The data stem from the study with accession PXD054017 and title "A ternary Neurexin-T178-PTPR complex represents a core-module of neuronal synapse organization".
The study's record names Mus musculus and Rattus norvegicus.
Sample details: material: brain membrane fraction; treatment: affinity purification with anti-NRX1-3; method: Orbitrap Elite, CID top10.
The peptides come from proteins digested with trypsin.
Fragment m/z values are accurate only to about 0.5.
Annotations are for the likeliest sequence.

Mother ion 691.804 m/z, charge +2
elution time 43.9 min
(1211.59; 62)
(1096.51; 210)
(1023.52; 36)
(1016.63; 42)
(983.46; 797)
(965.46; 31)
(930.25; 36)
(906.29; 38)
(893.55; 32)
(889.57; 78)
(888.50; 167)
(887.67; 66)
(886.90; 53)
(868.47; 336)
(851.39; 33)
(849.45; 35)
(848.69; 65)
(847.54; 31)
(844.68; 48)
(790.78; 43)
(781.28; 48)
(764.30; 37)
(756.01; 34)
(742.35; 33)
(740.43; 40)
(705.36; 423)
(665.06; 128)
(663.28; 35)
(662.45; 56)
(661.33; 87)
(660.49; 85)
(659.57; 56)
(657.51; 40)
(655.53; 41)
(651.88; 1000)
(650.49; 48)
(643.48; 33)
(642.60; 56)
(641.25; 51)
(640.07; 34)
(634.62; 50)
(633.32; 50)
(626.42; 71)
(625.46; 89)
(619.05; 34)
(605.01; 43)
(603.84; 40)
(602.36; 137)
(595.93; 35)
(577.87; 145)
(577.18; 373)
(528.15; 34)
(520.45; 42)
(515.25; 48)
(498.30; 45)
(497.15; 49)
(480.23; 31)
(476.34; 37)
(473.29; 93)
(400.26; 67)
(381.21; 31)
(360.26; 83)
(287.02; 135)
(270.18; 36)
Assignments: 270.18 b3-NH3 | 287.02 b3 | 360.26 y3 | 400.26 b4 | 473.29 y4 | 497.15 b5-H2O | 515.25 b5 | 602.36 y5 | 661.33 b6-NH3 | 705.36 y6 | 764.30 b7-NH3 | 781.28 b7 | 851.39 y7-NH3 | 868.47 y7 | 965.46 y8-H2O | 983.46 y8 | 1023.52 b9 | 1096.51 y9 | 1211.59 y10
Proposed sequence: NGDIDYCELNAR
Confidence: 99%
Not ruled out: none
Mods: none | Theoretical neutral mass: 1381.5932 Da | Matched intensity: 43%